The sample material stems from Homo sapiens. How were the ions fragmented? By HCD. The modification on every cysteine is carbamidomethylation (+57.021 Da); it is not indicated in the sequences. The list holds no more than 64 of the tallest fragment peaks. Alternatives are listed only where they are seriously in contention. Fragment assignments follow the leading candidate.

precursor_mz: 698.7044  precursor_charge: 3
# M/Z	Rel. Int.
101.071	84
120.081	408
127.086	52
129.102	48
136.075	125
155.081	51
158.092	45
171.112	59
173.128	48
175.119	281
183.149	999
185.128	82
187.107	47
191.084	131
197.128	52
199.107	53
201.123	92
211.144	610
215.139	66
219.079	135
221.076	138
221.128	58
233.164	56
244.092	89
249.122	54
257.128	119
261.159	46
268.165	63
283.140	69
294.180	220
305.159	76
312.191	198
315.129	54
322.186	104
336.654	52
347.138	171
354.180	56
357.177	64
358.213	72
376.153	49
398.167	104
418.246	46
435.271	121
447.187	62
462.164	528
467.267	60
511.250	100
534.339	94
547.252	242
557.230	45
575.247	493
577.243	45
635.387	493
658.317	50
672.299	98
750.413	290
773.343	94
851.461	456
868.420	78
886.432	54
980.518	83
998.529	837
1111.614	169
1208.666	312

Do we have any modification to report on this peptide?
Affirmative: oxidation on M1.

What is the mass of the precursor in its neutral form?
The calculation (m/z − 1.00728) × 3 returns 2093.091 Da.

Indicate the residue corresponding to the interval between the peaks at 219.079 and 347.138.
The step is 128.059; glutamine (Q) has residue mass 128.059 and matches it.

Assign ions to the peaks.
Q immonium (101.071), F immonium (120.081), b_2-CH4SO+ (155.081), y_1-NH3+ (158.092), internal TP-CO (171.112), internal TV-CO (173.128), y_1+ (175.119), internal IP-CO (183.149), a_2+ (191.084), internal LT-H2O (197.128), internal TP (199.107), internal TV (201.123), internal IP (211.144), internal LT (215.139), b_2+ (219.079), internal FT-CO (221.128), internal IF-CO (233.164), internal QD (244.092), internal FT (249.122), internal IF (261.159), b_3-CH4SO+ (283.140), internal PLT-H2O (294.180), y_2-NH3+ (305.159), internal PLT (312.191), internal AQD (315.129), y_2+ (322.186), b_3+ (347.138), internal QDI (357.177), internal PIF (358.213), b_4-CH4SO+ (398.167), y_3-NH3+ (418.246), y_3+ (435.271), b_4+ (462.164), b_5-CH4SO+ (511.250), y_4+ (534.339), a_5+ (547.252), b_5+ (575.247), y_5+ (635.387), b_6+ (672.299), y_6+ (750.413), y_7+ (851.461), b_8-H2O+ (868.420), b_8+ (886.432), y_8-H2O+ (980.518), y_8+ (998.529), y_9+ (1111.614), y_10+ (1208.666)

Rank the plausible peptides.
M(ox)AQDIPLTPIFTDTVIFR
Posterior probability: 0.99
Other candidates: none

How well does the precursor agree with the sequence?
The error is +2.2 ppm, given a calculated m/z of 698.7028.

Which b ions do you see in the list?
b2, b3, b4, b5, b6 and b8.

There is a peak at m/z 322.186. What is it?
Identity of m/z 322.186: y_2+ - the last 2 residues (FR), charge 1+.

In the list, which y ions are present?
y1, y2, y3, y4, y5, y6, y7, y8, y9 and y10.